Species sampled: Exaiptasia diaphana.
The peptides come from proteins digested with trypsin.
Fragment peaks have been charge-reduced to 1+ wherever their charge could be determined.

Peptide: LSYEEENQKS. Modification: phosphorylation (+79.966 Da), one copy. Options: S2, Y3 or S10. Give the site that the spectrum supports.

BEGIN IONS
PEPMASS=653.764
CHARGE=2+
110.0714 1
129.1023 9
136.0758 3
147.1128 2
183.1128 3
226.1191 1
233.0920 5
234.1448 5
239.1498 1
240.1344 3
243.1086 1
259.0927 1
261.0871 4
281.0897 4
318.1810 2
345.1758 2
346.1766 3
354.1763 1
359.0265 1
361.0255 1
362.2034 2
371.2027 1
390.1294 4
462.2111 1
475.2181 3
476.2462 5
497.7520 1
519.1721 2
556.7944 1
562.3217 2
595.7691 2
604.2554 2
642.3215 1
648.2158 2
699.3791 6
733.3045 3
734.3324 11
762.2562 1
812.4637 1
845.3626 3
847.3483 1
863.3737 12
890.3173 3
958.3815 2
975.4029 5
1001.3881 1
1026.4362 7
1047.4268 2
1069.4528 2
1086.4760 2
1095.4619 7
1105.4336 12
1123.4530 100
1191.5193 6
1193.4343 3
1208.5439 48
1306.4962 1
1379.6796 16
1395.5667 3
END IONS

b_2 at 281.0897 and y_8 at 1026.4362 can be explained by S2 but not by Y3. Localization to S2 is in line with y_6 at 734.3324, y_7 at 863.3737 and y_8 at 1026.4362; localization to S10 is not. The modification is on S2: LS[+79.9663]YEEENQKS.

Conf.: very strong
Peak assignments:
863.3737 → y_7
734.3324 → y_6
1026.4362 → y_8
1095.4619 → y_9-H3PO4
476.2462 → y_4
234.1448 → y_2
975.4029 → b_8-H3PO4
281.0897 → b_2
475.2181 → b_4-H3PO4
1193.4343 → y_9
136.0758 → Imm-Y
346.1766 → b_3-H3PO4
183.1128 → b_2-H3PO4
733.3045 → b_6-H3PO4
845.3626 → y_7-H2O
362.2034 → y_3
604.2554 → b_5-H3PO4
345.1758 → y_3-NH3
847.3483 → b_7-H3PO4
371.2027 → NQK internal